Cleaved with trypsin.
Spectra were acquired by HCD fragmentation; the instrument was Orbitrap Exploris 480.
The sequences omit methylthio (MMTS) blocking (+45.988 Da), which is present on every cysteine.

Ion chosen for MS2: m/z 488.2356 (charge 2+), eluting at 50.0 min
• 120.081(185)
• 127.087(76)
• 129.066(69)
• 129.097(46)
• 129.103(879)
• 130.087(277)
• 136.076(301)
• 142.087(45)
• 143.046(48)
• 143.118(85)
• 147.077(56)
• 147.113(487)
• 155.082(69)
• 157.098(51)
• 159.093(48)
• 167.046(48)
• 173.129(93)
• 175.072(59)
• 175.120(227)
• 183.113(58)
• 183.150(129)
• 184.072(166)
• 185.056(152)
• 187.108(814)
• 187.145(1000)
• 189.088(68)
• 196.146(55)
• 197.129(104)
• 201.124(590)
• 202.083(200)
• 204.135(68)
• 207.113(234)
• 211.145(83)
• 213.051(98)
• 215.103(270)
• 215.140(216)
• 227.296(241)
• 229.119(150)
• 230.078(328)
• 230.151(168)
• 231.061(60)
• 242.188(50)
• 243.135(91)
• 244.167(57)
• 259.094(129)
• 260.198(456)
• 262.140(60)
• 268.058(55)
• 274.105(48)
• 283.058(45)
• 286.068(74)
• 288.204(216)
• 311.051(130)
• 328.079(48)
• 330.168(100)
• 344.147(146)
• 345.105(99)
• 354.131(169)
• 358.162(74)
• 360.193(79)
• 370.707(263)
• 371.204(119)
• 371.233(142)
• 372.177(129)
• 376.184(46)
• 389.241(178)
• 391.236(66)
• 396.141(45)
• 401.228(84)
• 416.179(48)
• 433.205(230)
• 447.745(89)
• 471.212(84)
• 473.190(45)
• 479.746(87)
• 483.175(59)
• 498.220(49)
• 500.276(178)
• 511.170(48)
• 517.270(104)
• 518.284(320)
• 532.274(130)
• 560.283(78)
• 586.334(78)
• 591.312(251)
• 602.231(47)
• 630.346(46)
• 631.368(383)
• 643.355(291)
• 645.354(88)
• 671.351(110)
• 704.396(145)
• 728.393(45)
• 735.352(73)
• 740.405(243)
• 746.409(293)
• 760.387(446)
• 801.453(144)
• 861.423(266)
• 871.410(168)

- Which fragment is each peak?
  147.113 y1 +K, 260.198 y2 +L, 389.241 y3 +E, 518.284 y4 +E, 631.368 y5 +L, 861.423 y7 +DD, 230.078 b2 +ND, 345.105 b3 +D, 129.103 y1-H2O, 130.087 y1-NH3, 242.188 y2-H2O, 371.233 y3-H2O, 500.276 y4-H2O, 213.051 b2-NH3, 328.079 b3-NH3, 202.083 a2, 344.147 DDL internal, 358.162 DLE internal, 372.177 LEE internal, 473.190 DDLE internal

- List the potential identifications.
  NDDLEELK
Match confidence: 0.95

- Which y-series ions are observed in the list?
  y1, y2, y3, y4, y5 and y7.